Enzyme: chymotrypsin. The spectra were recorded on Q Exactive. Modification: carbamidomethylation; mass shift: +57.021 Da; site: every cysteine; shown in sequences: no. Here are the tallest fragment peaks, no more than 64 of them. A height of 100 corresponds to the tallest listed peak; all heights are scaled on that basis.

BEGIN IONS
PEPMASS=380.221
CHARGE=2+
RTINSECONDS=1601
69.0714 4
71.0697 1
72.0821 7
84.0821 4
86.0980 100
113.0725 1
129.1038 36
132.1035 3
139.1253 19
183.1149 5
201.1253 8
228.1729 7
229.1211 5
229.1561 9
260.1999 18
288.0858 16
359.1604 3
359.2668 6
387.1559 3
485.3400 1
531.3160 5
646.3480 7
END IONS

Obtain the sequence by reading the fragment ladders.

The precursor ion (m/z 380.221, charge 2+) has a neutral mass of 758.427 Da.

y ions read from the C-terminal end; the starting point is water plus a proton (19.018):
y1 132.1035: +113.0857 = L/I
y2 260.1999: +128.0964 = K
y3 359.2668: +99.0669 = V
y5 531.3160: +172.0492 = a gap (could be D + G, in either order)
y6 646.3480: +115.0320 = D
From the final y ion to the full peptide (MH+): 113.09 = L/I

That gives LD(172.0492 Da)VKL; these steps do not settle the rest. L stands for leucine or isoleucine, which have the same mass.

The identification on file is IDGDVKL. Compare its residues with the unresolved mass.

172.0492 Da is GD, whose residues add up to 172.048.
Whole peptide: calculated 758.417 Da, measured 758.427.

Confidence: confident, 99%
What each peak is:
  72.0821 imm. V
  84.0821 imm. K-NH3
  86.0980 imm. L/I
  132.1035 y1
  201.1253 a2
  228.1729 int(VK)
  229.1211 b2
  260.1999 y2
  288.0858 int(DGD)
  359.2668 y3
  387.1559 int(DGDV)
  531.3160 y5
  646.3480 y6